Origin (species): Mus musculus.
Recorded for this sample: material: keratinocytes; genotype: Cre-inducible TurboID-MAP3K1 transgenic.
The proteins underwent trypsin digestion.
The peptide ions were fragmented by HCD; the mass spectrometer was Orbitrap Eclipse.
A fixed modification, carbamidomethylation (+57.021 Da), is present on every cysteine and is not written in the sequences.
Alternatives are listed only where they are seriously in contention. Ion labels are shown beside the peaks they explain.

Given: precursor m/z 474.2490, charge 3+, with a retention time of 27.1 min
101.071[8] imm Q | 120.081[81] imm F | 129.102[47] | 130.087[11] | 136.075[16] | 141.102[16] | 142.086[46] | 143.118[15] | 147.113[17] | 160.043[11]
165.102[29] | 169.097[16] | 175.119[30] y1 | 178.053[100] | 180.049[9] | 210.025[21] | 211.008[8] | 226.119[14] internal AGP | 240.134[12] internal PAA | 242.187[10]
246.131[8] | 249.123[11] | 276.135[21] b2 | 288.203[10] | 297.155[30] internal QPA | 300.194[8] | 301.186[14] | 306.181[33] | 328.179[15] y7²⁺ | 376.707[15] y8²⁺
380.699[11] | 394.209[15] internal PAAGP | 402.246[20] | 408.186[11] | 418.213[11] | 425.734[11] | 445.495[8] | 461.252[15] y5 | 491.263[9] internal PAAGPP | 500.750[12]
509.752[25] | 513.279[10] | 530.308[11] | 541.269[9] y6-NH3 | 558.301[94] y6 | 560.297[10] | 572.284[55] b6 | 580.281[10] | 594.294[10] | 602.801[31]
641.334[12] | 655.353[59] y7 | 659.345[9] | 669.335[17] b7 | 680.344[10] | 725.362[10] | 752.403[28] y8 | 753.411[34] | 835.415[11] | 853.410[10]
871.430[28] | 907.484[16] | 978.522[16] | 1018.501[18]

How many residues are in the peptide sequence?
Number of residues: 15.

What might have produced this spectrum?
FQPAAGPPPPGAASR
Match probability: 0.99

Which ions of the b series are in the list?
b2, b6 and b7.

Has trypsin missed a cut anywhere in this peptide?
No, none.

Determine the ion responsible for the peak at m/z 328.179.
Identity of m/z 328.179: y7²⁺ - the last 7 residues (PPGAASR), charge 2+.

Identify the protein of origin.
Mitogen-activated protein kinase kinase kinase 1 (Map3k1, P53349), residues 110 to 124.